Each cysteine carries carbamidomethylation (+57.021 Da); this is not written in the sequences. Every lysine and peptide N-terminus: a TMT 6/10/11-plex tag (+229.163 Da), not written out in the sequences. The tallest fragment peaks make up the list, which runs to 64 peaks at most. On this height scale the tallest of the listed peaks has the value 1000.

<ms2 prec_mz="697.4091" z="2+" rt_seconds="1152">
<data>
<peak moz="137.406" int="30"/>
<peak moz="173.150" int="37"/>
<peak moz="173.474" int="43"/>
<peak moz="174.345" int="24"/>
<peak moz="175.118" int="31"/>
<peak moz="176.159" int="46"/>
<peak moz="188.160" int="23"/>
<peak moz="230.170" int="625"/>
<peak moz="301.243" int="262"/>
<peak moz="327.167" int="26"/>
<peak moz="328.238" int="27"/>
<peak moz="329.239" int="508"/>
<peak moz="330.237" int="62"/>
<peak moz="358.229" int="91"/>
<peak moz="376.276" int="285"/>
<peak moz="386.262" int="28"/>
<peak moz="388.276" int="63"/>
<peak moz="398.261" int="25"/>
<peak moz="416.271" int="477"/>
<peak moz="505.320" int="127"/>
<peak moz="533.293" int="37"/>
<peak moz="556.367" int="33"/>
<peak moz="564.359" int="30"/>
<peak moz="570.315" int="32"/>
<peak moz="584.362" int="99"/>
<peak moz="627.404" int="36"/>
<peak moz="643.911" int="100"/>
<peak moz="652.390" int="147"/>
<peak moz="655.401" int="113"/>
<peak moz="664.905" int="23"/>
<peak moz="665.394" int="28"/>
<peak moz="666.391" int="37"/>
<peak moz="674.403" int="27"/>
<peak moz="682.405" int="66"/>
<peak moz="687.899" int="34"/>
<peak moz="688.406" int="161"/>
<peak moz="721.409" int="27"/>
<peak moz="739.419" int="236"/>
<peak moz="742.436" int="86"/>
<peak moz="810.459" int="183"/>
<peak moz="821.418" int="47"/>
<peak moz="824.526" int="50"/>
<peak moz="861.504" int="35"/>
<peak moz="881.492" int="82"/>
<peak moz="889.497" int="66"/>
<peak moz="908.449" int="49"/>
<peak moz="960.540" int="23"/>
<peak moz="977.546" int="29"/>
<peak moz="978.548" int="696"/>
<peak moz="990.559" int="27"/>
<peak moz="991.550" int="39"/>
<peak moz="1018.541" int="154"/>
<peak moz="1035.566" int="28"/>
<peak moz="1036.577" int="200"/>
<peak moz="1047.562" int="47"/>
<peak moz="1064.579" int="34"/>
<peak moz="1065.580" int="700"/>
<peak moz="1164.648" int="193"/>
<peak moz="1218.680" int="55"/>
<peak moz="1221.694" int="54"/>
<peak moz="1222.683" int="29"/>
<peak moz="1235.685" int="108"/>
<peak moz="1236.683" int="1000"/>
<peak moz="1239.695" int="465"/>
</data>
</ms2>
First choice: VSPAASFEK, probability 99%
Elemental formula: C58[13C]8H106N12[15N]2O18
Theoretical neutral mass: 1392.8019 Da
Mass error: +1.3 ppm
Share of listed intensity explained: 62%
Protein match: Acyl carrier protein (CHLRE_16g673109v5, Q6UKY4)
Position in protein: 71-79
Taxon: Chlamydomonas reinhardtii
What each peak is:
- 230.170: intact tag
- 301.243: a1+
- 327.167: int SPAA
- 329.239: b1+
- 376.276: y1+
- 388.276: a2+
- 398.261: b2-H2O+
- 416.271: b2+
- 505.320: y2+
- 533.293: y8++
- 556.367: a4+
- 584.362: b4+
- 627.404: a5+
- 652.390: y3+
- 655.401: b5+
- 688.406: parent-H2O++
- 721.409: y4-H2O+
- 739.419: y4+
- 742.436: b6+
- 810.459: y5+
- 861.504: a7+
- 881.492: y6+
- 889.497: b7+
- 960.540: y7-H2O+
- 978.548: y7+
- 1018.541: b8+
- 1047.562: y8-H2O+
- 1065.580: y8+

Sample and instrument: Sample organism: Chlamydomonas reinhardtii. Cells grown in TAP or nitrogen-free TAP under continuous light at 25 °C; extracellular vesicles isolated from culture medium and proteins analysed by LC-MS/MS on an Orbitrap Fusion. Cleaved with trypsin. Acquisition details: instrument Orbitrap Fusion, fragmentation HCD.